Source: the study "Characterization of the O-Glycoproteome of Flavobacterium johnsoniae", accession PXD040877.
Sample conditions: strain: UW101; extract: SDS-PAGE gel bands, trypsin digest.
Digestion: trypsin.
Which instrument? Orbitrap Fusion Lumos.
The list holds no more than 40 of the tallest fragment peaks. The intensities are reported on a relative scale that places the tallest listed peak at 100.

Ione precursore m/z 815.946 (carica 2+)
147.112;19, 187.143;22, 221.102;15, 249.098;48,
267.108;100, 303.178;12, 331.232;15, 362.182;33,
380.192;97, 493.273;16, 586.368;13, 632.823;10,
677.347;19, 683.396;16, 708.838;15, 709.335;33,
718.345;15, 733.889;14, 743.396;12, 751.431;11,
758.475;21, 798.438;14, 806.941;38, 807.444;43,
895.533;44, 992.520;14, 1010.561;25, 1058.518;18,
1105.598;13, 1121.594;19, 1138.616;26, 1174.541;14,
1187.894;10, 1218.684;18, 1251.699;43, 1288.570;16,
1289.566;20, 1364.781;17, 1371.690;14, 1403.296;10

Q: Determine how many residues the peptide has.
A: 14 amino acid residues.

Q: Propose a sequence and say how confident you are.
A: EHLLQDHGKLEAIK - confident

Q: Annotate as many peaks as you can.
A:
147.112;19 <y1>, 187.143;22 <?>, 221.102;15 <?>, 249.098;48 <b2-H2O>,
267.108;100 <b2>, 303.178;12 <?>, 331.232;15 <y3>, 362.182;33 <b3-H2O>,
380.192;97 <b3>, 493.273;16 <b4>, 586.368;13 <?>, 632.823;10 <?>,
677.347;19 <b12-H2O^2>, 683.396;16 <?>, 708.838;15 <?>, 709.335;33 <?>,
718.345;15 <b6-H2O>, 733.889;14 <b13-H2O^2>, 743.396;12 <?>, 751.431;11 <y13^2>,
758.475;21 <y7>, 798.438;14 <?>, 806.941;38 <p-H2O^2>, 807.444;43 <p-H2O^2 iso1>,
895.533;44 <y8>, 992.520;14 <?>, 1010.561;25 <y9>, 1058.518;18 <?>,
1105.598;13 <?>, 1121.594;19 <y10-NH3>, 1138.616;26 <y10>, 1174.541;14 <?>,
1187.894;10 <?>, 1218.684;18 <?>, 1251.699;43 <y11>, 1288.570;16 <?>,
1289.566;20 <?>, 1364.781;17 <y12>, 1371.690;14 <b12>, 1403.296;10 <?>

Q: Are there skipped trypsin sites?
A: 1, on the C-terminal side of K9.

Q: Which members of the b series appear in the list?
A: b2, b3, b4 and b12.